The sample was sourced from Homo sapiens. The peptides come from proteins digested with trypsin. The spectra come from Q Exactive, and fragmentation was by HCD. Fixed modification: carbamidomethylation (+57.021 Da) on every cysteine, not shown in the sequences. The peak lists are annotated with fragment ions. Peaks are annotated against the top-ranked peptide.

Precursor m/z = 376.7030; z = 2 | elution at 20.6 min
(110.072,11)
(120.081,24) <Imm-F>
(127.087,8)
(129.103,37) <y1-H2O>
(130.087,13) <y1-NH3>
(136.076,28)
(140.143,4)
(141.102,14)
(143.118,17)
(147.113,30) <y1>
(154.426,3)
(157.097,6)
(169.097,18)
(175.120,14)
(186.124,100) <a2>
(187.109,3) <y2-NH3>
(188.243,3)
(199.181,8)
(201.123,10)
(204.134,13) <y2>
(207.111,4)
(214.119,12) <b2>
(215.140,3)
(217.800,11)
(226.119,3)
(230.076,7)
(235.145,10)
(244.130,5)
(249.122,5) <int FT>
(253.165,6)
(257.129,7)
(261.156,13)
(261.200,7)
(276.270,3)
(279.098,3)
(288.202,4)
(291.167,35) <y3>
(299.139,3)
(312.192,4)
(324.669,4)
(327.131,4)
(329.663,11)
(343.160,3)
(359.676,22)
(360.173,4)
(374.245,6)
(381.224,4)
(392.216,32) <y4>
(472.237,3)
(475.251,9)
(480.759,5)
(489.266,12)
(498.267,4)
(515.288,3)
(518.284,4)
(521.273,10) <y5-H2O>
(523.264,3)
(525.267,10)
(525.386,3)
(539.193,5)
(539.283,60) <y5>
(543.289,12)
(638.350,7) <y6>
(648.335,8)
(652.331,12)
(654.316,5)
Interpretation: NVFTSGK (99%)
Elemental formula: C33H53N9O11
Mass error: +6.6 ppm
Share of listed intensity explained: 49%
Bonds covered: 6 of 6
Taxon: Homo sapiens
Neutral mass: 751.391 Da